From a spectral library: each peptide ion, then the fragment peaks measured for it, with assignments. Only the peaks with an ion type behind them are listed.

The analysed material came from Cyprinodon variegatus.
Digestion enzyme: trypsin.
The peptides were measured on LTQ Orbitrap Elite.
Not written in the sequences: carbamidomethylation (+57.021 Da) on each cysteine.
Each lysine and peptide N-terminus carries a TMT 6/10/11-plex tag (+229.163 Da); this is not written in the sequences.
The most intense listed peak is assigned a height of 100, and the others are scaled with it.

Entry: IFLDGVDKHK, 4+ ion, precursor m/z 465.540
<peaks>
* [110.0714, 23] [Imm-H]
* [120.0807, 32] [Imm-F]
* [229.1188, 3] [internal LD]
* [230.1702, 100] [cleaved tag]
* [315.2597, 31] [a1]
* [329.2127, 3] [y4 3+]
* [343.2544, 78] [b1]
* [376.2755, 44] [y1]
* [462.3281, 10] [a2]
* [473.2925, 11] [internal DK]
* [490.3227, 90] [b2]
* [513.3358, 41] [y2]
* [542.8468, 3] [y5 2+]
* [575.4106, 3] [a3]
* [603.4062, 17] [b3]
* [718.4329, 23] [b4]
* [775.4565, 24] [b5]
* [870.5927, 32] [y3]
* [985.6193, 55] [y4]
* [1141.7052, 20] [y6]
* [1256.7375, 29] [y7]
</peaks>
Confidence in the match: 0.99